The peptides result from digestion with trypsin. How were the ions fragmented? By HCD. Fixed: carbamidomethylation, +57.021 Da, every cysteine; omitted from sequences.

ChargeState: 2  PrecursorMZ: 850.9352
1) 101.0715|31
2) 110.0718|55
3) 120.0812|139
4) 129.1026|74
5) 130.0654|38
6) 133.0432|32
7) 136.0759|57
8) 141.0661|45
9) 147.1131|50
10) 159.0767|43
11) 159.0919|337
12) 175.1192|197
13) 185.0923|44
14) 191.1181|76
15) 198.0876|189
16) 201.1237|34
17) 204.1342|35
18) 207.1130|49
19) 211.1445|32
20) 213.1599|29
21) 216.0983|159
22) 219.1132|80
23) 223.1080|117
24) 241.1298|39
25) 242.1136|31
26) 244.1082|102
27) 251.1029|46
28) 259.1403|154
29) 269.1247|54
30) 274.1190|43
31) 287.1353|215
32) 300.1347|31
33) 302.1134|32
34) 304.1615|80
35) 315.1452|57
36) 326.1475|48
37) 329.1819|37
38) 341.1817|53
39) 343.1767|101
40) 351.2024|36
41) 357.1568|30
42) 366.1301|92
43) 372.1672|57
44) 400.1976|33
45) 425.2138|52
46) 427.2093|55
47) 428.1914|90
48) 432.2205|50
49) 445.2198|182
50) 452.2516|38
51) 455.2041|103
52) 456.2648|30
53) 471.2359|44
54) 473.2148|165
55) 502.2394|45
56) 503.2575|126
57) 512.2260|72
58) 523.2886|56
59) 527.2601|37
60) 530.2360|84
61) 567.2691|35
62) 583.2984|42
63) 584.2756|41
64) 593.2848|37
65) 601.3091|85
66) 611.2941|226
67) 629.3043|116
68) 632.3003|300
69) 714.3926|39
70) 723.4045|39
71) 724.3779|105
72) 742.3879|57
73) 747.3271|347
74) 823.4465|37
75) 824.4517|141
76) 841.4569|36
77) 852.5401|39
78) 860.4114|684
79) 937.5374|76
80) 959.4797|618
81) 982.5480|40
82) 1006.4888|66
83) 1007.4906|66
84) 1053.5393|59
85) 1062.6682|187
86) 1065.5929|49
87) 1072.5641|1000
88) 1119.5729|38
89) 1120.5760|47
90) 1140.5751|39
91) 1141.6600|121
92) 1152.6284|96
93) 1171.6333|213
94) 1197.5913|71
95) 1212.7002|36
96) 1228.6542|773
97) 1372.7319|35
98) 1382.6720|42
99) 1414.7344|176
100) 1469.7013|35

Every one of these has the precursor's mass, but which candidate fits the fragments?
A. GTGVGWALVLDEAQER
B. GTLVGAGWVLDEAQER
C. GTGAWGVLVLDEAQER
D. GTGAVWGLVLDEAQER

Best fit: C
Matched b and y ions: 14 for A, 11 for B, 20 for C and 16 for D.

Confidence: very strong
Matched peaks: {"1072.5641": "y9", "1228.6542": "y11", "860.4114": "y7", "959.4797": "y8", "747.3271": "y6", "159.0919": "immonium W", "632.3003": "y5", "611.2941": "b7-H2O", "287.1353": "b4", "1171.6333": "y10", "175.1192": "y1", "198.0876": "b3-H2O", "445.2198": "a5", "1414.7344": "y12", "473.2148": "b5", "216.0983": "b3", "259.1403": "a4", "503.2575": "y4", "629.3043": "b7", "724.3779": "b8-H2O", "455.2041": "b5-H2O", "244.1082": "internal WG", "343.1767": "internal WGV", "601.3091": "a7", "530.2360": "b6", "304.1615": "y2", "512.2260": "b6-H2O", "315.1452": "internal GAW", "372.1672": "internal GAWG", "742.3879": "b8", "269.1247": "b4-H2O", "432.2205": "y3", "141.0661": "b2-H2O", "502.2394": "a6", "471.2359": "y8-H2O^2", "159.0767": "b2", "714.3926": "a8", "823.4465": "b9-H2O", "841.4569": "b9", "101.0715": "immonium Q", "213.1599": "internal VL"}